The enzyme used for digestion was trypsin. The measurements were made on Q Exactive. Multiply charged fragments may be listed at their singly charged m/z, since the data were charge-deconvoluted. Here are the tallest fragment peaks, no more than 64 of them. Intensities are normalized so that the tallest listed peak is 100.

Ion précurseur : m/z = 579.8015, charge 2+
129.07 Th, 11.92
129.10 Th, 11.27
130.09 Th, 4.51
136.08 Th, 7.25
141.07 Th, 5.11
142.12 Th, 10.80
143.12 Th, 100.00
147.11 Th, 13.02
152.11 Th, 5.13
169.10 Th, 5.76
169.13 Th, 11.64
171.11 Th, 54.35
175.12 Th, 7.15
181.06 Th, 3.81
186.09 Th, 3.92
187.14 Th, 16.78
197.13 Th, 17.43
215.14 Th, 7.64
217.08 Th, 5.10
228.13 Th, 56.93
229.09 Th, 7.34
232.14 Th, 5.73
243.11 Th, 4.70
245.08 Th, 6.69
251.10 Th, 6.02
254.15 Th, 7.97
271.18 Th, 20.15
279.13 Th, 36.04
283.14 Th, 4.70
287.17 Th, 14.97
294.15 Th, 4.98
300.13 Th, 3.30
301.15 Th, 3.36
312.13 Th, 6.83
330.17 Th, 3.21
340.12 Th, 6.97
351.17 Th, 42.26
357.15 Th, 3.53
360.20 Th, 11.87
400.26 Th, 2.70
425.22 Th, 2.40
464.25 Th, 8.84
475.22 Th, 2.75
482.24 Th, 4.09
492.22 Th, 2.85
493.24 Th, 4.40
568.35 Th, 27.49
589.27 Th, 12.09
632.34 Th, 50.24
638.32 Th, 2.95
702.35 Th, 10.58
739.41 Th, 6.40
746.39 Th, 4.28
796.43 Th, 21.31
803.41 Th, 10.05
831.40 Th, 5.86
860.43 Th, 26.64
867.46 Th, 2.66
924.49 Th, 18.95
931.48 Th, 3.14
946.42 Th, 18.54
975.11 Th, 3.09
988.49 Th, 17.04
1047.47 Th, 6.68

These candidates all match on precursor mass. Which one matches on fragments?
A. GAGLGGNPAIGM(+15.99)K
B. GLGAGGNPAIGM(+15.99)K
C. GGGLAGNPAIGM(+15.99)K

B, namely GLGAGGNPAIGM(+15.99)K.

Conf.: 0.99
Fragment ions:
147.11	y1
294.15	y2
351.17	y3
464.25	y4
632.34	y6
746.39	y7
803.41	y8
860.43	y9
931.48	y10
988.49	y11
171.11	b2
228.13	b3
129.10	y1-H2O
130.09	y1-NH3
287.17	y3-CH4SO
400.26	y4-CH4SO
568.35	y6-CH4SO
739.41	y8-CH4SO
796.43	y9-CH4SO
924.49	y11-CH4SO
143.12	a2
129.07	internal GA
169.10	internal PA
186.09	internal GAG
229.09	internal GGN
243.11	internal GAGG
283.14	internal NPA
300.13	internal AGGN